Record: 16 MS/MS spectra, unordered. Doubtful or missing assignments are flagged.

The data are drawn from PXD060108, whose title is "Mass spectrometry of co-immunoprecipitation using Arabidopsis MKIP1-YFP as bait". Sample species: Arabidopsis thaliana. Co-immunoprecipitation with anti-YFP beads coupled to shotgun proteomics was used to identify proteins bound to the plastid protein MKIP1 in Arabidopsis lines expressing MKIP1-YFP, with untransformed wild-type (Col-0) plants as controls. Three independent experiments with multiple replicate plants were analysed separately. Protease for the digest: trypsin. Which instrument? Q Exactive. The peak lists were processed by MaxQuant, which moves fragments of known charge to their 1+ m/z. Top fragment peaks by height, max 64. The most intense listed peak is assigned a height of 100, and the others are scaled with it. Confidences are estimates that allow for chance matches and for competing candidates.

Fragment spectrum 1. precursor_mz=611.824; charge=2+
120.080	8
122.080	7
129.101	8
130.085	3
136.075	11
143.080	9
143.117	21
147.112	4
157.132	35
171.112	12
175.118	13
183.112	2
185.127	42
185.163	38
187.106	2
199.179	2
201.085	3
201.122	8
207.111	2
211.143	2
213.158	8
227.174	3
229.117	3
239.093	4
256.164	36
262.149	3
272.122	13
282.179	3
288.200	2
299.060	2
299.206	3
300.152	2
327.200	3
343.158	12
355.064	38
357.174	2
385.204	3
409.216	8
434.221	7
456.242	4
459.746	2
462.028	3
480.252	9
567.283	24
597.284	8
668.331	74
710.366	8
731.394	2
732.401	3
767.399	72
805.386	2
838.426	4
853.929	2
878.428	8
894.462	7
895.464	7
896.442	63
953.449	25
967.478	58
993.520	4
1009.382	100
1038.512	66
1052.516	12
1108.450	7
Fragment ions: 175.12 y1 +R | 262.15 y2 +S | 409.22 y3 +F | 480.25 y4 +A | 567.28 y5 +S | 668.33 y6 +T | 767.40 y7 +V | 896.44 y8 +E | 967.48 y9 +A | 1038.51 y10 +A | 185.13 b2 +AL | 256.16 b3 +A | 327.20 b4 +A | 456.24 b5 +E | 878.43 y8-H2O | 157.13 a2 | 299.21 a4 | 143.08 internal AA | 183.11 internal VT-H2O | 201.09 internal AE | 201.12 internal VT | 229.12 internal EV | 272.12 internal AAE | 300.15 internal AEV | 385.20 internal LAAE | 120.08 imm(F)
Suggested sequence: ALAAEVTSAFSR, very strong
Modified residues: none
Order taken from the database: A1-L2

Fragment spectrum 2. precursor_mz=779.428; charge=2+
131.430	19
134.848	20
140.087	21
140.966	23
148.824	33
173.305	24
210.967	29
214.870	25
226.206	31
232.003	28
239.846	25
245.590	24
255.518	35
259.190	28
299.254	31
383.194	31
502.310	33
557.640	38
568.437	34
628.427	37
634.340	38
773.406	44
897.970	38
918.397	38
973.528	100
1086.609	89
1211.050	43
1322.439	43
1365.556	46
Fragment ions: 773.41 y8 | 973.53 y10 +SI | 1086.61 y11 +L
Suggested sequence: EVSGVLSITPAVSGNK, weak

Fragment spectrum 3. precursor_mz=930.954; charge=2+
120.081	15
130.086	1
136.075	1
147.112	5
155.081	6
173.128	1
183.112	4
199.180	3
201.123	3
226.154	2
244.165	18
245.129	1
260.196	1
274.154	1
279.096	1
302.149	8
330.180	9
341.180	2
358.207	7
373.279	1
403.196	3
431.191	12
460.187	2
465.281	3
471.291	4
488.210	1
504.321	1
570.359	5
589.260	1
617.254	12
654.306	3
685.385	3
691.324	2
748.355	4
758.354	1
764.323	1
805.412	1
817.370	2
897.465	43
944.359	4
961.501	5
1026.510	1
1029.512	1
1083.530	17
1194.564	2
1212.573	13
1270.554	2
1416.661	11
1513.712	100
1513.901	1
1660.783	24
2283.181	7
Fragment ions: 147.11 y1 +K | 244.17 y2 +P | 358.21 y3 +N | 471.29 y4 +L | 570.36 y5 +V | 685.39 y6 +D | 897.47 y8 +PD | 1026.51 y9 +E | 1083.53 y10 +G | 1212.57 y11 +E | 1416.66 y13 +GF | 1513.71 y14 +P | 1660.78 y15 +F | 201.12 b2 +VT | 130.09 y1-NH3 | 226.15 y2-H2O | 341.18 y3-NH3 | 1194.56 y11-H2O | 748.36 y14-H2O++ | 183.11 b2-H2O | 330.18 b3-H2O | 173.13 a2 | 155.08 internal PG | 245.13 internal FP | 302.15 internal FPG | 403.20 internal TFPG | 431.19 internal PGFE | 488.21 internal PGFEG | 617.25 internal PGFEGE | 654.31 internal PDDVLN | 120.08 imm(F)
Suggested sequence: VTFPGFEGEPDDVLNPK, very strong
Modified residues: none
Order taken from the database: V1-T2, G5-F6, P10-D11

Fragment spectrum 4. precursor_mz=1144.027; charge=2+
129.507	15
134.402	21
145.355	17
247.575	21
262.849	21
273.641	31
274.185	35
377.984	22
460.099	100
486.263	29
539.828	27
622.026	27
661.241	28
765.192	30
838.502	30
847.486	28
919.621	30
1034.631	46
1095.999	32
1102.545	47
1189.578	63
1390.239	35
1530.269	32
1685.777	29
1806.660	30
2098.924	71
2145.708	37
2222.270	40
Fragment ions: 274.19 y2 +VR | 486.26 y4 +PD | 1102.55 y9 | 1189.58 y10 +S
Suggested sequence: VVNEGGYTDYSPIEYNPDVR, weak

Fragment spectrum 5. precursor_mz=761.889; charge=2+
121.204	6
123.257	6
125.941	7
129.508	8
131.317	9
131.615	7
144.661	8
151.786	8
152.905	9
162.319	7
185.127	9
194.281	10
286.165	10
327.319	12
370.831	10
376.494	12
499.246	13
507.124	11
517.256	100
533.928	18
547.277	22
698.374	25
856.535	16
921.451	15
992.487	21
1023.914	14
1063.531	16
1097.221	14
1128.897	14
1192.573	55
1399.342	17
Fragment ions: 921.45 y10 | 992.49 y11 +A | 1063.53 y12 +A | 185.13 b2 +AL
Suggested sequence: ALSSTAANGSIATGSSK, strong
Modified residues: none
Order taken from the database: A1-L2, S3-T5, N8-K17

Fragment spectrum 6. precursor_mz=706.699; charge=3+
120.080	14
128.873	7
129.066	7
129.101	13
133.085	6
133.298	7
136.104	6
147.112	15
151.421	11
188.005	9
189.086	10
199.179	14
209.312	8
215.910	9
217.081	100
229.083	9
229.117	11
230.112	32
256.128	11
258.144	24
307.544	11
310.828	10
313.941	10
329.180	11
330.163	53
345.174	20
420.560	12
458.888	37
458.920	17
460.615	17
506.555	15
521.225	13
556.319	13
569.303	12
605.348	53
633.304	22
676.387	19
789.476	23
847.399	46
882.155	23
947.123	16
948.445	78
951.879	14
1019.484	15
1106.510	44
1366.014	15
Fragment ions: 147.11 y1 +K | 633.30 y5 | 847.40 y7 +DV | 948.45 y8 +T | 1019.48 y9 +A | 1106.51 y10 +S | 217.08 b2 +SE | 330.16 b3 +L | 129.10 y1-H2O | 258.14 y2-H2O | 189.09 a2 | 129.07 internal AG | 229.12 internal VE | 230.11 internal TQ | 329.18 internal TQV
Suggested sequence: SELLTQVAGLSATDVEDIEK, strong
Modified residues: none
Order taken from the database: S1-E2, L4-L10, D14-V15, E16-E19

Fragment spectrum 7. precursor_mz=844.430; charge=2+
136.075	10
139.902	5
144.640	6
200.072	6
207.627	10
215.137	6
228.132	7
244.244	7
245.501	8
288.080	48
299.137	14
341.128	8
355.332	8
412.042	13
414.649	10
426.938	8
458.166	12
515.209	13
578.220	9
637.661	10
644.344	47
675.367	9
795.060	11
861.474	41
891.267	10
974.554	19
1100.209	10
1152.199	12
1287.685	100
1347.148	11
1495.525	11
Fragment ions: 675.37 y7 | 861.47 y9 +SV | 974.55 y10 +L | 1287.69 y13 +PSE | 644.34 y13++ | 288.08 b3 +DGD
Suggested sequence: DGDIPSELSVVASAATR, strong
Modified residues: none
Order taken from the database: D1-D3, P5-E7, S9-V10, V11-R17

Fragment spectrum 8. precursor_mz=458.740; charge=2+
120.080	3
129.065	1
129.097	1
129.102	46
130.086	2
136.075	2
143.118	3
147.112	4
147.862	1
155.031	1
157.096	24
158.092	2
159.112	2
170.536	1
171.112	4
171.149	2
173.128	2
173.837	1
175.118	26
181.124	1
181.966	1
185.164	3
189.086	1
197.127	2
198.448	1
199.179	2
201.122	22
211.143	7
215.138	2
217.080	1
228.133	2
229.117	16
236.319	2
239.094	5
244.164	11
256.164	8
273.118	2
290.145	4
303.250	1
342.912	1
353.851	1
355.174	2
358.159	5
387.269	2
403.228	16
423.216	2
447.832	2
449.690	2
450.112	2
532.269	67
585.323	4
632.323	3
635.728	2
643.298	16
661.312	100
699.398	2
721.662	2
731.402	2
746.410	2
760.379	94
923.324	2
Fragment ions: 175.12 y1 +R | 290.15 y2 +D | 403.23 y3 +L | 532.27 y4 +E | 661.31 y5 +E | 760.38 y6 +V | 157.10 b2 +GV | 256.16 b3 +V | 158.09 y1-NH3 | 273.12 y2-NH3 | 643.30 y5-H2O | 129.10 a2 | 201.12 internal VE-CO | 229.12 internal VE | 358.16 internal VEE
Suggested sequence: GVVEELDR, very strong
Modified residues: none
Order taken from the database: G1-V2

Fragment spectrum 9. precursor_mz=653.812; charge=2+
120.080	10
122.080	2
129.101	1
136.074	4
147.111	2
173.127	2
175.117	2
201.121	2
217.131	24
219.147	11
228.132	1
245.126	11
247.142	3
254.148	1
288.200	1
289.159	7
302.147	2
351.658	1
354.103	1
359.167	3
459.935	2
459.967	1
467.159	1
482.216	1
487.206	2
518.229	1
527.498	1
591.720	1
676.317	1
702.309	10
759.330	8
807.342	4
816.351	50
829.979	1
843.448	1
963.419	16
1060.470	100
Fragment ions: 175.12 y1 +R | 289.16 y3 +GG | 518.23 y6 +GGD | 702.31 y8 +PS | 351.66 y8++ | 759.33 y9 +G | 816.35 y10 +G | 963.42 y11 +F | 482.22 y11++ | 1060.47 y12 +P | 247.14 b2 +FV | 219.15 a2 | 217.13 internal PF-CO | 245.13 internal PF | 302.15 internal PFG | 359.17 internal PFGG | 120.08 imm(F)
Suggested sequence: FVPFGGPSGGDGGR, very strong
Modified residues: none
Order taken from the database: F1-V2, P7-S8, G9-D11

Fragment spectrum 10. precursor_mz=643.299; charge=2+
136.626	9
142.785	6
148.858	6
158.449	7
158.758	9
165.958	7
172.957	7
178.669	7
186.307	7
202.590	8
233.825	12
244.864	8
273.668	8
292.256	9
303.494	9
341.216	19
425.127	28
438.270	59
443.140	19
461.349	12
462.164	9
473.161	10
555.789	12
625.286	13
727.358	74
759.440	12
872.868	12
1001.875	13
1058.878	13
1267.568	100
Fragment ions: 341.22 y3 +PPK | 438.27 y4 +P | 727.36 y7 +SDS | 443.14 b4-NH3
Suggested sequence: QEDSVSDSPPPK, strong
Modified residues: none
Order taken from the database: Q1-V5, S6-S8, P10-K12

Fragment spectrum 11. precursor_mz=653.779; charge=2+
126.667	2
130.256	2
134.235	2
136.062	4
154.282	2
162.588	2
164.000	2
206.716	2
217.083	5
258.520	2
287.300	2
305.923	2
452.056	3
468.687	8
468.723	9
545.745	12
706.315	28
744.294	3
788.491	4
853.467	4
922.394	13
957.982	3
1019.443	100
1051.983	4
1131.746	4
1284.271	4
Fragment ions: 706.32 y8 | 922.39 y10 +SE | 1019.44 y11 +P | 545.75 y12++ +A | 217.08 b2 +TD
Suggested sequence: TDAPSEGGEGSGSR, strong
Modified residues: none
Order taken from the database: T1-D2, S5-E6, G7-R14

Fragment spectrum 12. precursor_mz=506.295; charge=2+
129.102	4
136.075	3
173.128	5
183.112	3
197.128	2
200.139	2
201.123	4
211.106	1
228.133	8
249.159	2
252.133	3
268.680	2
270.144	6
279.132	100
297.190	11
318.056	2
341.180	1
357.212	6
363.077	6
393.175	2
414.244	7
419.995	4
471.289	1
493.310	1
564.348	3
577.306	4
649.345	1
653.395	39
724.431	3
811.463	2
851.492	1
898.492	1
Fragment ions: 357.21 y4 | 653.40 y7 +PAK | 724.43 y8 +A | 811.46 y9 +S | 898.49 y10 +S | 201.12 b2 +LS | 851.49 b9 | 183.11 b2-H2O | 270.14 b3-H2O | 341.18 b4-H2O | 173.13 a2 | 297.19 internal PAK | 493.31 internal PAKPV | 564.35 internal PAKPVA
Suggested sequence: LSSAPAKPVAA, very strong
Modified residues: none
Order taken from the database: P5-K7, P8-V9

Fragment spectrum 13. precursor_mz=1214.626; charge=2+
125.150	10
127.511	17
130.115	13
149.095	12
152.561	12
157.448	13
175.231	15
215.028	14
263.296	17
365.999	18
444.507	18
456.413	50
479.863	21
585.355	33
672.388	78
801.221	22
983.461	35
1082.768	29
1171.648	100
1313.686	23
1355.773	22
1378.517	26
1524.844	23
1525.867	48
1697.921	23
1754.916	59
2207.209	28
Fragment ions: 585.36 y5 | 672.39 y6 +S | 1171.65 y11 | 1355.77 y13 +AI | 1525.87 y15 +GL | 1697.92 y17 +GD
Suggested sequence: VGDSESVGGDGLAISELGISPEIVK, strong
Modified residues: none
Order taken from the database: V1-G8, G9-D10, G11-L12, A13-I14, S15-I19, P21-K25

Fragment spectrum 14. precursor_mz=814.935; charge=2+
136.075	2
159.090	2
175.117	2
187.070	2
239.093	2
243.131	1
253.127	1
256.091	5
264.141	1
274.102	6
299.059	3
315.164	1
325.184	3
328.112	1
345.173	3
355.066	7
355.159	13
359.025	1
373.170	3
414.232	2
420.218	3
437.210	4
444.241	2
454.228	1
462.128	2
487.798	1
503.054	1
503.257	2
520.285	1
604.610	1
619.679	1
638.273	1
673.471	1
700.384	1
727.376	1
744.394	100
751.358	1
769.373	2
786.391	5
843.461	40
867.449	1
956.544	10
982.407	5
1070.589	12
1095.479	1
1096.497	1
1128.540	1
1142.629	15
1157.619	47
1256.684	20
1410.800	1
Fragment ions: 175.12 y1 +R | 420.22 y4 +SAS | 744.39 y7 +PVQ | 843.46 y8 +V | 956.54 y9 +L | 1070.59 y10 +N | 1157.62 y11 +S | 1256.68 y12 +V | 187.07 b2 +GE | 274.10 b3 +S | 373.17 b4 +V | 786.39 b8 | 256.09 b3-H2O | 355.16 b4-H2O | 454.23 b5-H2O | 769.37 b8-NH3 | 867.45 b9-H2O | 345.17 a4 | 315.16 internal SNL | 325.18 internal PVQ | 414.23 internal VSNL
Suggested sequence: GESVVSNLVPVQSASR, very strong
Modified residues: none
Order taken from the database: G1-E2, P10-Q12, S13-S15

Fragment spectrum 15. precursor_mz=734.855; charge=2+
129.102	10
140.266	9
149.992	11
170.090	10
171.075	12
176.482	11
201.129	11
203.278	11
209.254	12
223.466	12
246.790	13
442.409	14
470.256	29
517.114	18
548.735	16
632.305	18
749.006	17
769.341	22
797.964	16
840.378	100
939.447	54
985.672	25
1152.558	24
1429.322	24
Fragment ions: 769.34 y7 | 840.38 y8 +A | 939.45 y9 +V | 1152.56 y12 +GGV | 129.10 y1-H2O | 632.31 y13-NH3++ | 171.08 b2-H2O
Suggested sequence: STQGGVVANYSNGSK, strong
Modified residues: none
Order taken from the database: S1-Q3, G4-V6, N9-K15

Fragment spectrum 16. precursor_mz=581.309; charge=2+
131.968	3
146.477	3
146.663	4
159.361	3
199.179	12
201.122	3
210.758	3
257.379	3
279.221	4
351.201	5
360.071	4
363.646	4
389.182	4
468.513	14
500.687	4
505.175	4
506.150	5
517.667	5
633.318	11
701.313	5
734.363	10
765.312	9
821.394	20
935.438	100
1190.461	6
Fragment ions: 633.32 y5 | 734.36 y6 +T | 821.39 y7 +S | 935.44 y8 +N | 199.18 a2
Suggested sequence: LINSTSEEIR, strong
Modified residues: none
Order taken from the database: S6-R10